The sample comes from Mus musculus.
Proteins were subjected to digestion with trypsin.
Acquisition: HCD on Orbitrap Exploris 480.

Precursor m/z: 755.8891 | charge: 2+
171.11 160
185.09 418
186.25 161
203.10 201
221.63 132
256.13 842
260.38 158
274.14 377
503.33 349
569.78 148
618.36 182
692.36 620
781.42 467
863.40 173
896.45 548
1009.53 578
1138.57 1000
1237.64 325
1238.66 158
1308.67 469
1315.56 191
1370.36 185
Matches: {"TTAVEIDYDSLKR": "confident, 99%"}
Molecular formula: C65H107N17O24; Theoretical neutral mass: 1509.7675 Da; Intensity explained: 75%; Organism: Mus musculus; Observed mass: 1509.764 Da; Residues the ladder does not order: S10-R13
Ion assignments:
185.09 b2-H2O
203.10 b2
256.13 b3-H2O
274.14 b3
503.33 y4
569.78 y9++
618.36 y5
781.42 y6
896.45 y7
1009.53 y8
1138.57 y9
1237.64 y10
1308.67 y11